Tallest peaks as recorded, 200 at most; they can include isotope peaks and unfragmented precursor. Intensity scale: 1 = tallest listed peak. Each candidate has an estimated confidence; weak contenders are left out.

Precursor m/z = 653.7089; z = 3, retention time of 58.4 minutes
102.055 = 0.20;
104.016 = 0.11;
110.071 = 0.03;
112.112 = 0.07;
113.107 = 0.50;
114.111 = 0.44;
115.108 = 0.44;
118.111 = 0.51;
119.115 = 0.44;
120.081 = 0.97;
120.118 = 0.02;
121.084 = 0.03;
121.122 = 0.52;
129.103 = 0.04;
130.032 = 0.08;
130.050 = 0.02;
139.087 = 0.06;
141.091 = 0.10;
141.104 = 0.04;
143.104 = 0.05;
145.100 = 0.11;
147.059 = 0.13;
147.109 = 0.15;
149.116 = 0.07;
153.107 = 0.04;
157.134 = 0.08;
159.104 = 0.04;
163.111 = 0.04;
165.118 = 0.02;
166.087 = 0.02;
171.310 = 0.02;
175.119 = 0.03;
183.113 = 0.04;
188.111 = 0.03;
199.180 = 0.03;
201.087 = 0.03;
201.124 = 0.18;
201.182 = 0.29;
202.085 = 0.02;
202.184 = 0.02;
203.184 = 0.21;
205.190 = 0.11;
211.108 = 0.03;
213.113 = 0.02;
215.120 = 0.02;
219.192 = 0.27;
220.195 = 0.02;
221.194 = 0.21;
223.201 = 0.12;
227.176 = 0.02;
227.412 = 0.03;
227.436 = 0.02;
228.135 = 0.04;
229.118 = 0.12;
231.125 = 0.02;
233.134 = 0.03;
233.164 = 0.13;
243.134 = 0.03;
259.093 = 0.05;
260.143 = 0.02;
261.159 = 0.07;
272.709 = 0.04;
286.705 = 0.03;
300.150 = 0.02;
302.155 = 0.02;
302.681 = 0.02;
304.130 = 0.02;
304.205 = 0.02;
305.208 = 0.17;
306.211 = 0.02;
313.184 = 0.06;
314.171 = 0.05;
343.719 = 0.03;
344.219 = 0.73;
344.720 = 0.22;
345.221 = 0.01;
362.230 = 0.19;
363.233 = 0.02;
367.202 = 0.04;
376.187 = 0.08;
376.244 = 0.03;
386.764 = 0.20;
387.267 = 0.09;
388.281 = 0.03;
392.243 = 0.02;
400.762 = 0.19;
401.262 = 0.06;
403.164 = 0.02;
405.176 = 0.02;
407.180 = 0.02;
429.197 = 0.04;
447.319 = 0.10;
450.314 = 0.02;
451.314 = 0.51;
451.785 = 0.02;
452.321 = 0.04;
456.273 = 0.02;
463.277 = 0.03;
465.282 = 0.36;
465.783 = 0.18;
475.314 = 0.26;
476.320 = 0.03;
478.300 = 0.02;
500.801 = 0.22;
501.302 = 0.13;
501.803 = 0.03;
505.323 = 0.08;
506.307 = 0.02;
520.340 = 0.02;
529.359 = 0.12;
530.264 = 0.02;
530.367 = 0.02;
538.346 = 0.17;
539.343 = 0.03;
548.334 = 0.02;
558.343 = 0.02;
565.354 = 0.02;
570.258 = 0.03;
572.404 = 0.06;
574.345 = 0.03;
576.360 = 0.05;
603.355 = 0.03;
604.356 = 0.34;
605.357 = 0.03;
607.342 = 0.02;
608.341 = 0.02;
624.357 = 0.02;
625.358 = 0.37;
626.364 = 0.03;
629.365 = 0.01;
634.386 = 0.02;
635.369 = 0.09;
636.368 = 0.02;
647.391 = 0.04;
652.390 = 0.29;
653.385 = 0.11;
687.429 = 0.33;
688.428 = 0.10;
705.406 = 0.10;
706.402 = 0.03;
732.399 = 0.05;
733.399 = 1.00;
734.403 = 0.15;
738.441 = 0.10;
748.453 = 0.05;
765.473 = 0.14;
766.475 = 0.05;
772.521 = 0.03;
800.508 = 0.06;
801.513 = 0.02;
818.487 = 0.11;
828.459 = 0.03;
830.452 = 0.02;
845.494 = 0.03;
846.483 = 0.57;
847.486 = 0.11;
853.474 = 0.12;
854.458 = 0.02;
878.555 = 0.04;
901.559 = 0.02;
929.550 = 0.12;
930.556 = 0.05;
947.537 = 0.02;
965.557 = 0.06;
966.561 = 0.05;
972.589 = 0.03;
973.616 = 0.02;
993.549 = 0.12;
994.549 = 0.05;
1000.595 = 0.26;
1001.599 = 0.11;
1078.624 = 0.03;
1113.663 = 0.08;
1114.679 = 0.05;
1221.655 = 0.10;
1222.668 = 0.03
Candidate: (itraq8)-GIEELFLDLC(pam)K(itraq8)
Confidence: strong, 90%
Formula: C75[13C]14H147N19[15N]2O25S | Calculated mass: 1958.1008 Da | Intensity explained: 43% | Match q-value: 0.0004 | Residues whose order the peaks leave open: none
Interpreted peaks:
ion	m/z
y1 +K(itraq8)	451.314
y2 +C(pam)	625.358
y2^2	313.184
y3 +L	738.441
y4 +D	853.474
b1 +(itraq8)-G	362.230
b2 +I	475.314
b3 +E	604.356
b4 +E	733.399
b5 +L	846.483
b6 +F	993.549
b8 +LD	1221.655
y2-NH3	608.341
a2	447.319
a3	576.360
a4	705.406
a5	818.487
a6	965.557
int. FLD	376.187
int. DLC(pam)	403.164
Imm-E	102.055
intact tag	305.208
reporter ion	113.107
reporter ion	114.111
reporter ion	115.108
reporter ion	118.111
reporter ion	119.115
reporter ion	120.118
reporter ion	121.122
intact tag+i	306.211
b1+i	363.233
y1+i	452.321
b2+i	476.320
b3+i	605.357
y2+i	626.364
b4+i	734.403
b5+i	847.486
a6+i	966.561
b6+i	994.549
b8+i	1222.668

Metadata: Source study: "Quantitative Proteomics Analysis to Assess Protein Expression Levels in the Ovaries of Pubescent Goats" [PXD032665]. Sample from Capra hircus. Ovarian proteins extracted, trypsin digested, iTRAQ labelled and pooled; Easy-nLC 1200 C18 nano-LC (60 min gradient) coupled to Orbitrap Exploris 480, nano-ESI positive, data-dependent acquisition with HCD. Sample conditions: strain: Anhui white goat; material: ovary; itraq mix: prepubertal and pubertal ovaries. Protease used: trypsin.